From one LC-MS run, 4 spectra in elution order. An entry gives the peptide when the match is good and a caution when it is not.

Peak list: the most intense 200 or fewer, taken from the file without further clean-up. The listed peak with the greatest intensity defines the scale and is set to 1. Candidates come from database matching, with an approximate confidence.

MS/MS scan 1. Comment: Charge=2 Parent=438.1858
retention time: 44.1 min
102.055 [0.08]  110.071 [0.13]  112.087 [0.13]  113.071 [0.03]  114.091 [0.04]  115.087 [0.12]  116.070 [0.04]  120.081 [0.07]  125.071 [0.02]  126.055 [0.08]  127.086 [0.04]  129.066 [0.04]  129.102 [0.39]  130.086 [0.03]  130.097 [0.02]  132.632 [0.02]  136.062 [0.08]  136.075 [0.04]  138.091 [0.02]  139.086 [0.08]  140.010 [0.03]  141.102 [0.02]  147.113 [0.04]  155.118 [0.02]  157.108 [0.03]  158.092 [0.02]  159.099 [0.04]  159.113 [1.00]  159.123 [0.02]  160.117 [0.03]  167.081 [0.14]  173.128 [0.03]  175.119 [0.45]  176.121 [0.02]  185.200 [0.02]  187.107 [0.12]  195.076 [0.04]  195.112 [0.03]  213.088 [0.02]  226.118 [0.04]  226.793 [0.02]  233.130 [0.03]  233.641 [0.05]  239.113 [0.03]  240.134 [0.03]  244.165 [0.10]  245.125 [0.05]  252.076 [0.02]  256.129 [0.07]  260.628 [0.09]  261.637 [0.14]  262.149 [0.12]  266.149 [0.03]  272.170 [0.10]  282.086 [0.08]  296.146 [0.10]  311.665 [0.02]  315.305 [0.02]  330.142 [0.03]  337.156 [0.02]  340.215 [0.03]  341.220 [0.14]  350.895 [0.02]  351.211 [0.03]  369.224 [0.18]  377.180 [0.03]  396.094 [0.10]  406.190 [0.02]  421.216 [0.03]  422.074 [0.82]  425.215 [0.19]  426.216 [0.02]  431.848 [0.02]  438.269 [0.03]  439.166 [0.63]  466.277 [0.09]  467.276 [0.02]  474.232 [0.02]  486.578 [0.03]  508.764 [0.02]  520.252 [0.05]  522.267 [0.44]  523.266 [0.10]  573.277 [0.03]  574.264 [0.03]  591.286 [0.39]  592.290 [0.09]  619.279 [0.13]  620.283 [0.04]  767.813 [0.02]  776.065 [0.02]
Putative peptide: SVS[+79.9663]PYSR
P(correct): 0.99
Formula: C34H55N10O15P; Neutral mass: 874.357 Da
Assigned peaks:
mz,ion
112.087,Imm-R-NH3
136.075,Imm-Y
157.108,y1-H2O
158.092,y1-NH3
159.113,a2
160.117,a2 M+1
175.119,y1
176.121,y1 M+1
187.107,b2
245.125,y2-NH3
256.129,b3-H3PO4
261.637,y4²⁺
262.149,y2
296.146,y5-H3PO4²⁺
425.215,y3
426.216,y3 M+1
522.267,y4
523.266,y4 M+1
591.286,y5-H3PO4
592.290,y5-H3PO4 M+1

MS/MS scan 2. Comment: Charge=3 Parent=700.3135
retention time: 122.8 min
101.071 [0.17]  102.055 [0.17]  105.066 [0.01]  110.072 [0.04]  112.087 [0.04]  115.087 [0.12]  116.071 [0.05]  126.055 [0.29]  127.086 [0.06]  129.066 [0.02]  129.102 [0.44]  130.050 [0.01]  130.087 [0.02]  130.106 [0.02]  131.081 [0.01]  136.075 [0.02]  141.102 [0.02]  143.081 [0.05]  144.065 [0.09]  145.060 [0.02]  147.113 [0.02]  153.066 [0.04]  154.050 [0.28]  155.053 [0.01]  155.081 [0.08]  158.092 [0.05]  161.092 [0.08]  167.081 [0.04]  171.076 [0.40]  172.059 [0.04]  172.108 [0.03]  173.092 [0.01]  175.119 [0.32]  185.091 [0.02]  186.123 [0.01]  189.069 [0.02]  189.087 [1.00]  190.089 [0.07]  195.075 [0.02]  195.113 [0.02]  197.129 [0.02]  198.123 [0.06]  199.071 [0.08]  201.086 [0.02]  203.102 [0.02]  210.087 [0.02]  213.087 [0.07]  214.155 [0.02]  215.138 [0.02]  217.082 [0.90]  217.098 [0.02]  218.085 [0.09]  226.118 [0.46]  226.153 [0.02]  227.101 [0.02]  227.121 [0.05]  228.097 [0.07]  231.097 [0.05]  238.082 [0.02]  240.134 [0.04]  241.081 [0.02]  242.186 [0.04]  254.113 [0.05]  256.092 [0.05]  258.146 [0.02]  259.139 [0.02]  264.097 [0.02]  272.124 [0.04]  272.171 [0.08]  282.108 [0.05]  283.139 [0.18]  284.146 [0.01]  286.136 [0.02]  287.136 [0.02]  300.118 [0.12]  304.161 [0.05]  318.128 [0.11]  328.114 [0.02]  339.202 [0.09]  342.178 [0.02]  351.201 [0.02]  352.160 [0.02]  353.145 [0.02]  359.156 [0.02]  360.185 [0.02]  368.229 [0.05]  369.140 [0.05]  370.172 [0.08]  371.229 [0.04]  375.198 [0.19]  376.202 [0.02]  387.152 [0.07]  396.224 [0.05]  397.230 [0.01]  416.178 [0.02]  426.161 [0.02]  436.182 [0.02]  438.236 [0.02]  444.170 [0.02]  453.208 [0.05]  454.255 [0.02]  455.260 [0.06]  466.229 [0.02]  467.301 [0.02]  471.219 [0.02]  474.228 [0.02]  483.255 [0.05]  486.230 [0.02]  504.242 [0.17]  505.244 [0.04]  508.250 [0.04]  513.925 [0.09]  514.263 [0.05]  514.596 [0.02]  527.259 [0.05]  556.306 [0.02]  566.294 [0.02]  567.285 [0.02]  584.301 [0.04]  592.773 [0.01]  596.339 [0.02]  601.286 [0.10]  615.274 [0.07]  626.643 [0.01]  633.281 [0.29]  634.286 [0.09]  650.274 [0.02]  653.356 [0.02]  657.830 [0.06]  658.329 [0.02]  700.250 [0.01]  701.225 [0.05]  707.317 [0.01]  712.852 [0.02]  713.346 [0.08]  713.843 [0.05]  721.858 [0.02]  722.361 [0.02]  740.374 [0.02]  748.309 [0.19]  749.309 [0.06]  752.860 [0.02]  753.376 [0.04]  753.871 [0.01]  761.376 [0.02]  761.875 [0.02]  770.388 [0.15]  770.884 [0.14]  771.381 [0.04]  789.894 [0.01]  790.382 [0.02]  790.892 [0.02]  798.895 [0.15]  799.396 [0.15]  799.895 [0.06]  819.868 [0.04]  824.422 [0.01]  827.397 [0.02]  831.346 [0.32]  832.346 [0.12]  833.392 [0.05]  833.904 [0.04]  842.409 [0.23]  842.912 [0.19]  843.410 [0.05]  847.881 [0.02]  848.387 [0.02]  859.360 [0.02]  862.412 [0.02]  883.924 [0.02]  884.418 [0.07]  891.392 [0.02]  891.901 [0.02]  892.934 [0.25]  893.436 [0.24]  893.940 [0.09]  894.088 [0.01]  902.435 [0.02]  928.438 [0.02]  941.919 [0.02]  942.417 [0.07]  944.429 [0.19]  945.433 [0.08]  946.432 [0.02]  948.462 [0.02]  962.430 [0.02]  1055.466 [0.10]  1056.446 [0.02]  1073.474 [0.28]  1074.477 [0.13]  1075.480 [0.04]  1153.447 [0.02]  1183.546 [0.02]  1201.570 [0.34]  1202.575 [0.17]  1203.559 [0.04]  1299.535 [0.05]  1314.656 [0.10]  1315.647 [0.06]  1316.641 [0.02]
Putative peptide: SETSGPQIKELT[+79.9663]DEEAER
P(correct): 0.99
Formula: C82H136N23O39P; Neutral mass: 2097.919 Da
Assigned peaks:
mz,ion
101.071,Imm-Q
102.055,Imm-E
112.087,Imm-R-NH3
127.086,internal GP-CO
145.060,internal SG
155.081,internal GP
158.092,y1-NH3
173.092,internal EA-CO
175.119,y1
189.087,a2
190.089,a2 M+1
198.123,internal PQ-CO
199.071,b2-H2O
201.086,internal EA
203.102,internal ET-CO
213.087,internal ET-H2O
217.082,b2
218.085,b2 M+1
226.118,internal PQ
227.121,internal PQ M+1
231.097,internal ET
240.134,internal KE-H2O
242.186,internal IK
258.146,internal KE
283.139,internal GPQ
287.136,y2-NH3
300.118,b3-H2O
304.161,y2
318.128,b3
339.202,internal PQI
370.172,internal SGPQ
371.229,internal IKE
375.198,y3
376.202,y3 M+1
387.152,b4-H2O
396.224,internal GPQI
397.230,internal GPQI M+1
416.178,y7-H3PO4²⁺
444.170,b5-H2O
486.230,y4-H2O
504.242,y4
505.244,y4 M+1
596.339,internal PQIKE
601.286,y10-H3PO4²⁺
615.274,y5-H2O
633.281,y5
634.286,y5 M+1
650.274,y10²⁺
657.830,y11-H3PO4²⁺
658.329,y11-H3PO4²⁺ M+1
721.858,y12-H3PO4²⁺
722.361,y12-H3PO4²⁺ M+1
748.309,y6
749.309,y6 M+1
770.388,y13-H3PO4²⁺
770.884,y13-H3PO4²⁺ M+1
771.381,y13-H3PO4²⁺ M+2
798.895,y14-H3PO4²⁺
799.396,y14-H3PO4²⁺ M+1
799.895,y14-H3PO4²⁺ M+2
831.346,y7-H3PO4
832.346,y7-H3PO4 M+1
842.409,y15-H3PO4²⁺
842.912,y15-H3PO4²⁺ M+1
843.410,y15-H3PO4²⁺ M+2
847.881,y14²⁺
848.387,y14²⁺ M+1
891.392,y15²⁺
892.934,y16-H3PO4²⁺
893.436,y16-H3PO4²⁺ M+1
893.940,y16-H3PO4²⁺ M+2
941.919,y16²⁺
944.429,y8-H3PO4
945.433,y8-H3PO4 M+1
946.432,y8-H3PO4 M+2
1073.474,y9-H3PO4
1074.477,y9-H3PO4 M+1
1075.480,y9-H3PO4 M+2
1153.447,y9-H2O
1201.570,y10-H3PO4
1202.575,y10-H3PO4 M+1
1299.535,y10
1314.656,y11-H3PO4

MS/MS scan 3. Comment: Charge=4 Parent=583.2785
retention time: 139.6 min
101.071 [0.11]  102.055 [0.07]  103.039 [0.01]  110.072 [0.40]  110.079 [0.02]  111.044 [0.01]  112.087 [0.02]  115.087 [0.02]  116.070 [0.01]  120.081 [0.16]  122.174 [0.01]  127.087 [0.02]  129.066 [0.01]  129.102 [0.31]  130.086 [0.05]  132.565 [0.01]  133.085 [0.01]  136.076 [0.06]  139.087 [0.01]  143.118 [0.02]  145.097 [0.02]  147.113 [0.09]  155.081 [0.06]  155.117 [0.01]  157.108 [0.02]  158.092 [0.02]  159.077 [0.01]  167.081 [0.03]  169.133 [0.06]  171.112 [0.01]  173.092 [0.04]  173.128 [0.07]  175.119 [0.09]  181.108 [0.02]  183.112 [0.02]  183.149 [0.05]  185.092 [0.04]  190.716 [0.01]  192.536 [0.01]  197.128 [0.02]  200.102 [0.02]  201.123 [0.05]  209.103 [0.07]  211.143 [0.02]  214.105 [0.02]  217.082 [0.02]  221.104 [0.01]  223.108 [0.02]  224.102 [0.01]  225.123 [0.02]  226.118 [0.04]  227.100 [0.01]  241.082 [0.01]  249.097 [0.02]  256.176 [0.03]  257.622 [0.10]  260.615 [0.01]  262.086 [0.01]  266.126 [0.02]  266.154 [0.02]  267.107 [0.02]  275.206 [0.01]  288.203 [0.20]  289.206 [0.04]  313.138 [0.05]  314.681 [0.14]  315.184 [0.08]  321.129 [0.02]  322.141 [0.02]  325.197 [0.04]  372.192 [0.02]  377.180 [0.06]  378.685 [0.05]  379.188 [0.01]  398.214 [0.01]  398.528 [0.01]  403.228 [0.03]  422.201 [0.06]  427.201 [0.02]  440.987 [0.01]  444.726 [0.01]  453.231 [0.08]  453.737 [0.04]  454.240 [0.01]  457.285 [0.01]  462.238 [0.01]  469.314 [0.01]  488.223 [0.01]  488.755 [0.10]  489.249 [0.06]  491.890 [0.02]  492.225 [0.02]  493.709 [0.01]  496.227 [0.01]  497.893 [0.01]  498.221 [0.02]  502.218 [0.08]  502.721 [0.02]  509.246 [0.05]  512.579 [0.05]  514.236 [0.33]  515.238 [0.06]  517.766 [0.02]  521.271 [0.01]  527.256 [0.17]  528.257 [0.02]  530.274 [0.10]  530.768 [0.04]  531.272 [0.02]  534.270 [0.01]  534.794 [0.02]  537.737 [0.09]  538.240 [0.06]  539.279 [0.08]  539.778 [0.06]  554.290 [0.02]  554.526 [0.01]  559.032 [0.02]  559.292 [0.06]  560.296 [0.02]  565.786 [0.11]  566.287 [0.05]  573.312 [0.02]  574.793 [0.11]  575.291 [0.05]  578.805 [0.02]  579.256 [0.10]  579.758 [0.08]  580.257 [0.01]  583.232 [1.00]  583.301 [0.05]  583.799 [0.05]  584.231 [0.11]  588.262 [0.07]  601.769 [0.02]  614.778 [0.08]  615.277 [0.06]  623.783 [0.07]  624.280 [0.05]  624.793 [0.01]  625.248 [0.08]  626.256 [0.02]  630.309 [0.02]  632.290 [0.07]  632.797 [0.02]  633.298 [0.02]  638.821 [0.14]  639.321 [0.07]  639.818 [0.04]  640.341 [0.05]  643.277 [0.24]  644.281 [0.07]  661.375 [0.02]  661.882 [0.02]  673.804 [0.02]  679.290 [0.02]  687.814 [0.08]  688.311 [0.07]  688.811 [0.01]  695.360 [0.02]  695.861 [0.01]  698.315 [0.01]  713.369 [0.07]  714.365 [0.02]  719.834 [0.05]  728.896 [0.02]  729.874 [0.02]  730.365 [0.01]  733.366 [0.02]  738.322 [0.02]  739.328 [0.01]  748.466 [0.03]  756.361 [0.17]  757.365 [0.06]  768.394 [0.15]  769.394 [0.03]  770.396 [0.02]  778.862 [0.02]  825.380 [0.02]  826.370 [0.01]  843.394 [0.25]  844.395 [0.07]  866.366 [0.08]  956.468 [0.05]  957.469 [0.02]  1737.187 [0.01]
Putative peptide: RVS[+79.9663]SDLQHATAQLSLEHRDS
P(correct): 0.60
Alternatives: RVSS[+79.9663]DLQHATAQLSLEHRDS (prob. 0.35)
Neutral mass: 2329.085 Da
Assigned peaks, assuming the first:
mz,ion
101.071,Imm-Q
102.055,Imm-E
110.072,Imm-H
112.087,Imm-R-NH3
120.081,b2-NH3²⁺
145.097,internal AT-CO
155.081,internal AT-H2O
173.092,internal AT
173.128,internal LS-CO
181.108,internal HA-CO
183.112,internal LS-H2O
200.102,internal AQ
201.123,internal LS
209.103,internal HA
249.097,internal EH-H2O
256.176,b2
257.622,y4²⁺
266.126,internal QH
267.107,internal EH
313.138,y5-H2O²⁺
322.141,y5²⁺
325.197,b3-H3PO4
377.180,y3
378.685,y6²⁺
379.188,y6²⁺ M+1
422.201,y7²⁺
453.231,b8-H3PO4²⁺
453.737,b8-H3PO4²⁺ M+1
454.240,b8-H3PO4²⁺ M+2
488.755,b9-H3PO4²⁺
493.709,b8-NH3²⁺
496.227,y4-H2O
502.218,b8²⁺
502.721,b8²⁺ M+1
514.236,y4
515.238,y4 M+1
527.256,b5-H3PO4
528.257,b5-H3PO4 M+1
537.737,b9²⁺
538.240,internal EHRD
539.279,b10-H3PO4²⁺
539.778,b10-H3PO4²⁺ M+1
574.793,b11-H3PO4²⁺
575.291,b11-H3PO4²⁺ M+1
579.256,b10-H2O²⁺
579.758,b10-H2O²⁺ M+1
580.257,b10-H2O²⁺ M+2
588.262,b10²⁺
614.778,b11-H2O²⁺
615.277,b11-H2O²⁺ M+1
623.783,b11²⁺
624.280,b11²⁺ M+1
638.821,b12-H3PO4²⁺
639.321,b12-H3PO4²⁺ M+1
639.818,b12-H3PO4²⁺ M+2
640.341,b6-H3PO4
643.277,y5
644.281,y5 M+1
679.290,b12-NH3²⁺
687.814,b12²⁺
688.311,b12²⁺ M+1
688.811,b12²⁺ M+2
695.360,b13-H3PO4²⁺
695.861,b13-H3PO4²⁺ M+1
738.322,b6
739.328,b6 M+1
756.361,y6
757.365,y6 M+1
768.394,b7-H3PO4
769.394,b7-H3PO4 M+1
770.396,b7-H3PO4 M+2
778.862,b14-H2O²⁺
825.380,y7-H2O
826.370,y7-NH3
843.394,y7
844.395,y7 M+1
866.366,b7
956.468,y8
957.469,y8 M+1

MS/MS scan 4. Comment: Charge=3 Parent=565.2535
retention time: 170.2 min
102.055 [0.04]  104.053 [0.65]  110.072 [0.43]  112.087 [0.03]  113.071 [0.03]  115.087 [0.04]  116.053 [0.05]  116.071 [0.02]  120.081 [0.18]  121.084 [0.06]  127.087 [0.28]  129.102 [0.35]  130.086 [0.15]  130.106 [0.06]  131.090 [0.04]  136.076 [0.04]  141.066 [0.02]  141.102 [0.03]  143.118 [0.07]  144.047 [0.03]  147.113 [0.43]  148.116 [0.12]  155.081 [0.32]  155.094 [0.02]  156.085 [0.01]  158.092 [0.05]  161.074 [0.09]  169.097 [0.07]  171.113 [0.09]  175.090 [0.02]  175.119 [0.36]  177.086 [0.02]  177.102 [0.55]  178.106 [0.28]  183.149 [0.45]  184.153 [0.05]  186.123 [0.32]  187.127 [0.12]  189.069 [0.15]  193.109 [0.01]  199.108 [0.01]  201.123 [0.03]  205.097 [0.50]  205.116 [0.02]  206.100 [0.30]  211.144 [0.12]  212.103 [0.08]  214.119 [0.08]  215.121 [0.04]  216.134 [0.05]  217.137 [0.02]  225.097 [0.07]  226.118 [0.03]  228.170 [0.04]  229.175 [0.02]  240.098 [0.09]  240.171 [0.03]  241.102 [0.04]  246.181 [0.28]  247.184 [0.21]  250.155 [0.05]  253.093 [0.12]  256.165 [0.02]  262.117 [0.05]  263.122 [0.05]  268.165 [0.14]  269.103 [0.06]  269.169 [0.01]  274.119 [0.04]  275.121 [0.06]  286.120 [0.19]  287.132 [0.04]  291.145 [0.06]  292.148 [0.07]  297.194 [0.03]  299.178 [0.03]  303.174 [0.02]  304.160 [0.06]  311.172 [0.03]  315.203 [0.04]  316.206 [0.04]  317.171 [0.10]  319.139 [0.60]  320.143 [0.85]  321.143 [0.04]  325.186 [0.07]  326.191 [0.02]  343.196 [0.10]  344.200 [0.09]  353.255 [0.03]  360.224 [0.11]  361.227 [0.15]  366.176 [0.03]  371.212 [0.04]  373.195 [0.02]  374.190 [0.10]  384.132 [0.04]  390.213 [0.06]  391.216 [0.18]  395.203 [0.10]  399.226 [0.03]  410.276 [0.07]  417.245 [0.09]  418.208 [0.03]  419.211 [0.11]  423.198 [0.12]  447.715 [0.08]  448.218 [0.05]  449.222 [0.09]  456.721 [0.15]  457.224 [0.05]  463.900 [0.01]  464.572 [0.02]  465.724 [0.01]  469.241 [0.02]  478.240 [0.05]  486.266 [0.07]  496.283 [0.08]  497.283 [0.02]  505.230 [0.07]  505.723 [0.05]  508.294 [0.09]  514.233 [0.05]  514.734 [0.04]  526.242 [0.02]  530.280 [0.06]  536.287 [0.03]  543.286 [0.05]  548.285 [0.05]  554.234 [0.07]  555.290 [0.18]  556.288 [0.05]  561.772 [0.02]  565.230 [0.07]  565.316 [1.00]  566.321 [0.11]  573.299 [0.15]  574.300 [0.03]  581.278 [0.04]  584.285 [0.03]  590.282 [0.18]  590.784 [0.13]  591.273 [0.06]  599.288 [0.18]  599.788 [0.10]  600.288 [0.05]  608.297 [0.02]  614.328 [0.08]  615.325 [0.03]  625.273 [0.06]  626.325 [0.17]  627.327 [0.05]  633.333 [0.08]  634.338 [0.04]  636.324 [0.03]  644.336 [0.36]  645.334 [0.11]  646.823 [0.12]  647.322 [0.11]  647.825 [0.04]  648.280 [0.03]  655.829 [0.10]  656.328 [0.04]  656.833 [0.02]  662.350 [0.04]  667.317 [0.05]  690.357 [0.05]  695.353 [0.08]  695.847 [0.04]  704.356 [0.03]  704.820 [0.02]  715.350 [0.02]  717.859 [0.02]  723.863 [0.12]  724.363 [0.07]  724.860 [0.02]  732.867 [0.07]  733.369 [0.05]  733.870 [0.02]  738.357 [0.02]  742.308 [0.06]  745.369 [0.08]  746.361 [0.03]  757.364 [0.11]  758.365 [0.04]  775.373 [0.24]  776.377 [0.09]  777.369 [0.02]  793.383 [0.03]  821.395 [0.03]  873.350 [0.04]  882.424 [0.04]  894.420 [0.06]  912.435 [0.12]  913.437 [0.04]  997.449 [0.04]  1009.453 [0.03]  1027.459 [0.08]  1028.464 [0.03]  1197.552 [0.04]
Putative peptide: MGPLGLDHMASS[+79.9663]IER
P(correct): 0.75
Alternatives: MGPLGLDHMAS[+79.9663]SIER (prob. 0.25)
Neutral mass: 1692.739 Da
Assigned peaks, assuming the first:
mz,ion
102.055,Imm-E
104.053,Imm-M
110.072,Imm-H
112.087,Imm-R-NH3
158.092,y1-NH3
161.074,a2
175.119,y1
189.069,b2
268.165,internal GPL
269.169,internal GPL M+1
286.120,b3
287.132,y2-NH3
304.160,y2
325.186,internal GPLG
326.191,internal GPLG M+1
366.176,internal LDH
384.132,internal DHM
417.245,y3
423.198,internal GLDH
456.721,y8-H3PO4²⁺
457.224,y8-H3PO4²⁺ M+1
486.266,y4-H3PO4
514.233,y9-H3PO4²⁺
514.734,y9-H3PO4²⁺ M+1
573.299,y5-H3PO4
574.300,y5-H3PO4 M+1
599.288,y11-H3PO4²⁺
599.788,y11-H3PO4²⁺ M+1
600.288,y11-H3PO4²⁺ M+2
633.333,internal PLGLDH
634.338,internal PLGLDH M+1
644.336,y6-H3PO4
645.334,y6-H3PO4 M+1
648.280,y11²⁺
655.829,y12-H3PO4²⁺
656.328,y12-H3PO4²⁺ M+1
656.833,y12-H3PO4²⁺ M+2
704.356,y13-H3PO4²⁺
704.820,y12²⁺
732.867,y14-H3PO4²⁺
733.369,y14-H3PO4²⁺ M+1
733.870,y14-H3PO4²⁺ M+2
742.308,y6
775.373,y7-H3PO4
776.377,y7-H3PO4 M+1
821.395,b8
873.350,y7
912.435,y8-H3PO4
913.437,y8-H3PO4 M+1
1027.459,y9-H3PO4
1028.464,y9-H3PO4 M+1
1197.552,y11-H3PO4

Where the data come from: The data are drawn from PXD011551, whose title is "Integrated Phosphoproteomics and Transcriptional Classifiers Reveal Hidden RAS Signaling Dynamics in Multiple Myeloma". Organism: Homo sapiens. Phosphoproteomics of human multiple myeloma cell lines to study RAS-related signaling. Here two lines, MM.1S and AMO-1, are profiled in three biological replicates each, label-free. Cells lysed in guanidine HCl, trypsin digested, desalted on C18, phosphopeptides enriched by Fe3+-IMAC; nanoLC 3.5 h gradient on C18, Q Exactive Plus, data-dependent HCD, label-free. Conditions of this sample: health: multiple myeloma; strain: AMO-1; extract: phosphopeptide enrichment (Fe3+-IMAC). enzyme=trypsin. Instrument: Q Exactive Plus; fragmentation: HCD.